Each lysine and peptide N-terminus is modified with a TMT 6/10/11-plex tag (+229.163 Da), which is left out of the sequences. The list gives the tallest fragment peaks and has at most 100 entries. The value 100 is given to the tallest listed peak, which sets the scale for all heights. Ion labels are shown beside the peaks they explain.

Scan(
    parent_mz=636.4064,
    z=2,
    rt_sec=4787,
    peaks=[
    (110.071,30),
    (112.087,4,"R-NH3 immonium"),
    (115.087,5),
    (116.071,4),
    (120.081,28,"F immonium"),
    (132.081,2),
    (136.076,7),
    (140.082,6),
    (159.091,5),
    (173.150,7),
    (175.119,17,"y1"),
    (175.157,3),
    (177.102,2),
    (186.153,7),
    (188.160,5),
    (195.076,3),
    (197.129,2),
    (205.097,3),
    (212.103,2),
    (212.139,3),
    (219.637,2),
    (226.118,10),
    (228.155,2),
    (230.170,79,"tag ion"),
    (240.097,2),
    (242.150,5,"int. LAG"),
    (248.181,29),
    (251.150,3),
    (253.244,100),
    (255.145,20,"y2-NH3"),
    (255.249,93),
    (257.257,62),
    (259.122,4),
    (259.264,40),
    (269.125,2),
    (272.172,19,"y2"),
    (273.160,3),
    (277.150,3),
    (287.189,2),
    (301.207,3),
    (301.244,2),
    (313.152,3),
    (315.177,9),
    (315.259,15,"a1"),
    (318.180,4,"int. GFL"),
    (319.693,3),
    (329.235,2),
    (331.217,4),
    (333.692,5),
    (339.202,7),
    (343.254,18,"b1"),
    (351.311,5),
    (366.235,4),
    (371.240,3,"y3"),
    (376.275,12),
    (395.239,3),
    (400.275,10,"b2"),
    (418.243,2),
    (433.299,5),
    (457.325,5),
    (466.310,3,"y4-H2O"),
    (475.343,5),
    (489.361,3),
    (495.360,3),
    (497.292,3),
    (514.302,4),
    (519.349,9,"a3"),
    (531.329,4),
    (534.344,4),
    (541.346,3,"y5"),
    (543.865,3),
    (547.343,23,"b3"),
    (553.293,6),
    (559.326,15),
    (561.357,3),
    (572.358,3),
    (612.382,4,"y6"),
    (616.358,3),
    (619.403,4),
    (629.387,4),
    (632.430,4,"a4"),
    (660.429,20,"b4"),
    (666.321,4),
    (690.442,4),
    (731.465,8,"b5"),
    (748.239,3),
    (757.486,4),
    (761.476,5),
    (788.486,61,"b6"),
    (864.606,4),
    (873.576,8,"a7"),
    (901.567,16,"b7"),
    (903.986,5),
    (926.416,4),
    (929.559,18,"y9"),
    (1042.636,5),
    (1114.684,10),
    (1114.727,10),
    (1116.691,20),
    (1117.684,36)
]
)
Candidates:
* LGFLAGLVPR	99%
Modified residues: only the fixed ones; Formula: C58[13C]4H103N14[15N]O13; Calculated mass: 1270.7964 Da; Intensity explained: 36%; Bonds covered: 9 of 9; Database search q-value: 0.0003; Observed mass: 1270.798 Da; Order not fixed by the main ion series: none

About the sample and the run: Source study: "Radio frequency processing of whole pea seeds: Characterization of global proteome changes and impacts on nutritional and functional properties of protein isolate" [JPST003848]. Species of origin: Lathyrus oleraceus subsp. oleraceus. Conditions of this sample: material: seed protein isolate. Enzymatic digestion was performed using trypsin. The experiment used Q Exactive as its mass spectrometer.